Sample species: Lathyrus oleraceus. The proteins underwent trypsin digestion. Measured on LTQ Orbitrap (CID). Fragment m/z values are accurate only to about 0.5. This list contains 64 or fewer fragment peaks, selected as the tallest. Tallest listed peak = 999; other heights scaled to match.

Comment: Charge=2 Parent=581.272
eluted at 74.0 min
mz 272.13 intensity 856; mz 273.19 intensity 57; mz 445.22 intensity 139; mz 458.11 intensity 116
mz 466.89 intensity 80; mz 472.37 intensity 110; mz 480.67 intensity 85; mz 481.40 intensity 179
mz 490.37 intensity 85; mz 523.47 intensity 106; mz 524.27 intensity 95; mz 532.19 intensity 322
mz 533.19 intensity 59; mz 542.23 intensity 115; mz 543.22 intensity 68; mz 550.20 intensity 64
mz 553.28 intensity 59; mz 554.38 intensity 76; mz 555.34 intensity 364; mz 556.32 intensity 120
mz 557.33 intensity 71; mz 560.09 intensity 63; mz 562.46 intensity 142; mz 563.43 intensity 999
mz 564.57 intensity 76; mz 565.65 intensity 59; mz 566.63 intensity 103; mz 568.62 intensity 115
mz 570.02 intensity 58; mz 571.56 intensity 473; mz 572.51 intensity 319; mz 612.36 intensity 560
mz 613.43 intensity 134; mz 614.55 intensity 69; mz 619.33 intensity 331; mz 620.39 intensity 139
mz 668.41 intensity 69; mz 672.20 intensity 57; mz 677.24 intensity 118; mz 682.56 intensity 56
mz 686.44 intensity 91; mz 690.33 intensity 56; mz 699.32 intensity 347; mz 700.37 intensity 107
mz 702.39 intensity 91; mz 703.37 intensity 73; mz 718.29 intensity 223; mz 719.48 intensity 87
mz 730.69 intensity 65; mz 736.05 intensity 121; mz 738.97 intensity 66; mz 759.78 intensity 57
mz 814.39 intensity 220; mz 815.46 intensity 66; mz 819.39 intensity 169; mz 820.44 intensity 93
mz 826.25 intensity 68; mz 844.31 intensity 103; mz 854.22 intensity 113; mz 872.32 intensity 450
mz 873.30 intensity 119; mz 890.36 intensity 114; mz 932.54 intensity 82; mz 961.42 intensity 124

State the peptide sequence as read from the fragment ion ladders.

Given a precursor m/z of 581.272 and a charge of 2+, the neutral mass equals 1160.529 Da.

The y series goes from the C-terminus, and its starting value is water plus a proton (19.018):
y2 272.13: +253.11 = perhaps P + R (order unknown)
y3 458.11: +185.98 = W
y4 555.34: +97.23 = P
y5 612.36: +57.02 = G
y6 699.32: +86.96 = S
y7 814.39: +115.07 = D
y8 961.42: +147.03 = F
How far from the last y ion to MH+? 200.12 = perhaps A + E, or C + P, or L/I + S, or T + V (order unknown)

With a proton (1.007) as the starting point, the b ladder from the N-terminus reads:
b ion 550.20: +549.19 = a stretch of undetermined residues
b ion 890.36: +340.16 = a stretch of undetermined residues
The last b ion falls 253.17 short of MH+ minus water, which corresponds to perhaps P + R (order unknown)

Partial sequence: [gap 200.12]FDSGPW[gap 253.11].

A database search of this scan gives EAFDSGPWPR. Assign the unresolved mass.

200.12 Da is EA, whose residues add up to 200.080.
253.11 Da is PR, whose residues add up to 253.154.
Peptide mass: 1160.525 Da (calculated).

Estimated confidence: secure
Peak labels:
272.13 y2+
445.22 b4-H2O+
458.11 y3+
481.40 y8++
532.19 b5-H2O+
550.20 b5+
555.34 y4+
556.32 y4+ 13C
612.36 y5+
613.43 y5+ 13C
699.32 y6+
700.37 y6+ 13C
814.39 y7+
815.46 y7+ 13C
872.32 b8-H2O+
873.30 b8-H2O+ 13C
890.36 b8+
961.42 y8+